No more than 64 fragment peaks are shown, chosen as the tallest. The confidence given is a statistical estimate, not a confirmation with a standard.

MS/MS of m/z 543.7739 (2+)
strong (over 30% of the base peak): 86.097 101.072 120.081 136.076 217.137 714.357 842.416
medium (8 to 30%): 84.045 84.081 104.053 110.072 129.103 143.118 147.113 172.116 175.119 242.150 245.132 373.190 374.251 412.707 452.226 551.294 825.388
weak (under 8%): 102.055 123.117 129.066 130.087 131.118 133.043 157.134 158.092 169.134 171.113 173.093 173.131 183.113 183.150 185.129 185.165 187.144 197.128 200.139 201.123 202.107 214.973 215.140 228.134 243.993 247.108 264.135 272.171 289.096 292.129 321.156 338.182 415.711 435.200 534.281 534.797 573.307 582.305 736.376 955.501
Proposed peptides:
1) MLQYVNYR - 99%
Modified residues: none | Molecular formula: C49H75N13O13S | Monoisotopic mass: 1085.5328 Da | Mass error: +0.4 ppm | Matched intensity: 63% | Bonds covered: 7 of 7 | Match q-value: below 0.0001 | Source protein: Small nuclear ribonucleoprotein-associated protein (SmB, D7G689) | Protein positions: 9-16 | Protein's organism: Ectocarpus siliculosus
Assigned peaks: 84.05 [immonium Q-NH3], 86.10 [immonium L/I], 101.07 [immonium Q], 104.05 [immonium M], 136.08 [immonium Y], 158.09 [y1-NH3+], 175.12 [y1+], 217.14 [a2+], 242.15 [int. LQ], 245.13 [b2+], 264.14 [int. QY-CO], 292.13 [int. QY], 321.16 [y2-NH3+], 338.18 [y2+], 373.19 [b3+], 435.20 [y3-NH3+], 452.23 [y3+], 551.29 [y4+], 714.36 [y5+], 825.39 [y6-NH3+], 842.42 [y6+], 955.50 [y7+]

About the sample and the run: Organism(s): Ectocarpus siliculosus. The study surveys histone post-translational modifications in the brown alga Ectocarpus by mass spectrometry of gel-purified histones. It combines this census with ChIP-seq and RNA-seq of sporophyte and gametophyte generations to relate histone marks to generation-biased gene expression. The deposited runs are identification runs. Conditions of this sample: strain: Ec32; material: histones from isolated nuclei; extract: acid-extracted histones, SDS-PAGE gel band, protease digest. The enzyme used for digestion was trypsin. Acquisition: HCD on Q Exactive HF-X.